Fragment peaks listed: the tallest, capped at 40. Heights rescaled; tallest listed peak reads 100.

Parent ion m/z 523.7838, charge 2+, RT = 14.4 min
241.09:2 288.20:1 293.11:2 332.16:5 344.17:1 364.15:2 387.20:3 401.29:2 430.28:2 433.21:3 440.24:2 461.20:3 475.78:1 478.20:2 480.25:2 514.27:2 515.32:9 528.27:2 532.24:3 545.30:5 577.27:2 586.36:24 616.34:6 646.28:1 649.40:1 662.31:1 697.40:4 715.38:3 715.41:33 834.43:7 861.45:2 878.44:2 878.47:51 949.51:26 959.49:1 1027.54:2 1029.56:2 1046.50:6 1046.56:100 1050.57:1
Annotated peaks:
y2 +LR: 288.20
y3 +I: 401.29
y4 +N: 515.32
y5 +A: 586.36
y6 +E: 715.41
y7 +Y: 878.47
y8 +A: 949.51
b3 +PAY: 332.16
b4 +E: 461.20
b5 +A: 532.24
b6 +N: 646.28
y6-H2O: 697.40
y7-NH3: 861.45
a4: 433.21
parent: 1046.56
int. AYE: 364.15
Leading candidate: PAYEANILR 0.99
Modified residues: none; Elemental formula: C47H75N13O14; Error: -2.5 ppm; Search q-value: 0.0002; Protein match: Isoleucine--tRNA ligase (ileS, B2UM84); Location: 161-169; Observed mass: 1045.553 Da

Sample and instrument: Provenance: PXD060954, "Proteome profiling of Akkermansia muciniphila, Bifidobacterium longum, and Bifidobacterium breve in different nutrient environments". The analysed material came from Akkermansia muciniphila ATCC BAA-835. Cell pellets lysed in 8 M urea, reduced, FASP alkylation and trypsin digestion, C18 ZipTip desalting; nanoElute C18 (25 cm Aurora) separation on a timsTOF Pro in positive DDA-PASEF mode; spectral counting (NSAF) quantification. Experimental condition: strain: ATCC BAA-835; treatment: monoculture; medium: BHI base medium; material: cell pellet; time: 24 h. Proteins were proteolysed with trypsin. The peptides were measured on timsTOF Pro.